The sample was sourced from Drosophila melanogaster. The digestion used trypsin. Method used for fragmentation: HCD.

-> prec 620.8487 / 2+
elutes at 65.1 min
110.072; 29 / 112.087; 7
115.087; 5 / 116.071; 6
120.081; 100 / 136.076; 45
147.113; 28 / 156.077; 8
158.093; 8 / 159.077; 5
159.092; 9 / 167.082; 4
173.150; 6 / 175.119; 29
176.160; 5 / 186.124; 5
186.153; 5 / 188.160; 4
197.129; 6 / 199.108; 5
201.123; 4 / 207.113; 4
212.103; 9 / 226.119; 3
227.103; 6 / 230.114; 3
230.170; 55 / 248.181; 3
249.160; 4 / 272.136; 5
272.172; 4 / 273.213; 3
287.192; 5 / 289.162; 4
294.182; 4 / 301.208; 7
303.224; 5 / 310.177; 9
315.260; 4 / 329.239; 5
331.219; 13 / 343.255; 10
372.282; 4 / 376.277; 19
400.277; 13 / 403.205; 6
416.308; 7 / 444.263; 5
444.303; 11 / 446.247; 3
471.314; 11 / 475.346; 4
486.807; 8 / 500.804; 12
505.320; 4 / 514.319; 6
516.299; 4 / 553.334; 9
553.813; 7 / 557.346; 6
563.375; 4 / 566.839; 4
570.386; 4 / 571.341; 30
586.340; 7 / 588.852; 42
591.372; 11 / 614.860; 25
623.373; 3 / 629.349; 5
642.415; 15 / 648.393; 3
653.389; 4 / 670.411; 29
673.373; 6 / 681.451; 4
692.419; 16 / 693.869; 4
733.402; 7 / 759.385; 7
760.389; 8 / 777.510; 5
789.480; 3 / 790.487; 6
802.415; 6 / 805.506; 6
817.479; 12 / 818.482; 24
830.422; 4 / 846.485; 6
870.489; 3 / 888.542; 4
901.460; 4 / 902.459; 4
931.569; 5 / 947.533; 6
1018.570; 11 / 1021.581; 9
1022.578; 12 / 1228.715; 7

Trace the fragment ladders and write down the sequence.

The precursor at m/z 620.8487, charge 2+, has a neutral mass of 1239.683 Da.

b ions in order from the N-terminus, measured from a proton (1.007):
b1 331.219: +330.212 = T with the terminal +229.16
b2 444.303: +113.084 = L/I
b3 591.372: +147.069 = F
b4 692.419: +101.047 = T
b5 805.506: +113.087 = L/I
Subtracting water and the last b ion from MH+: 417.17 = a gap, not read here

Result: [TMT6plex]-TLFTL(417.17 Da), incomplete where a mass is shown. L = Leu or Ile.

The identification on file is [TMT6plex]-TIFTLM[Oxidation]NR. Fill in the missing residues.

M[Oxidation]NR weighs 417.179, for the gap of 417.17.
Calculated mass 1239.685 Da; observed 1239.683 Da.

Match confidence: secure, 99%
Ions assigned: y1 at 175.119, y2 at 289.162, b1 at 331.219, b2 at 444.303, b3 at 591.372, b4 at 692.419, b5 at 805.506, y1-17 at 158.093, y2-17 at 272.136, y6-64 at 733.402, y7-64 at 846.485, b6-64 at 888.542, a1 at 303.224, a2 at 416.308, a3 at 563.375, a5 at 777.510, precursor-64^2 at 588.852, imm. R-17 at 112.087, imm. F at 120.081, cleaved tag at 230.170